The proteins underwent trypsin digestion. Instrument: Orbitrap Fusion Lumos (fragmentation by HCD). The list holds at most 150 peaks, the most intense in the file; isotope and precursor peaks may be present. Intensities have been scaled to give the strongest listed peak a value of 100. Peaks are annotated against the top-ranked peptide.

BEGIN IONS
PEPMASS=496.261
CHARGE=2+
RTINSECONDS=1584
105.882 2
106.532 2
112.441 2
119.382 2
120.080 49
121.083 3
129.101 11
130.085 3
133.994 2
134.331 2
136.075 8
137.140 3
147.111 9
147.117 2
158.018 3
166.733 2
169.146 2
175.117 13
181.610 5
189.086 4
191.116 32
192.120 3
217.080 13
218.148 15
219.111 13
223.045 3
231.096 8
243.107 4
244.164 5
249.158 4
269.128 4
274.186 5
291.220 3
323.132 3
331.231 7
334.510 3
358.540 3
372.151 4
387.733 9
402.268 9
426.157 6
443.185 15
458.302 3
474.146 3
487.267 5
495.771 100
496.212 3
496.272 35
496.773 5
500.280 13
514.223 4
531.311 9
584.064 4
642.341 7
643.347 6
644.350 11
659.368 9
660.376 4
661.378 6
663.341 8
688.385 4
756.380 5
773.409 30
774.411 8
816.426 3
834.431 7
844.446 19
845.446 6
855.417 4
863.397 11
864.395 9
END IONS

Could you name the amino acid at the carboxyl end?
That is lysine (K).

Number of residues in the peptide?
Residue count: 9.

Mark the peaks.
  120.08 immonium F
  121.08 immonium F iso1
  129.10 y1-H2O+
  130.09 y1-NH3+
  147.11 y1+
  191.12 a2+
  192.12 a2+ iso1
  218.15 y2+
  219.11 b2+
  243.11 internal NQ
  331.23 y3+
  372.15 internal NQE
  402.27 y4+
  443.19 internal ANQE
  531.31 y5+
  642.34 y6-NH3+
  659.37 y6+
  660.38 y6+ iso1
  756.38 y7-NH3+
  773.41 y7+
  774.41 y7+ iso1
  844.45 y8+
  845.45 y8+ iso1

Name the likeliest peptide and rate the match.
FANQEAIAK
ID confidence: firm, 99%

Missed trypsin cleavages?
Count: 0.

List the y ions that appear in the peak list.
y1, y2, y3, y4, y5, y6, y7 and y8.

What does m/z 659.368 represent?
The ion observed at m/z 659.368 is y6+. It represents the last 6 residues (QEAIAK), charge 1+.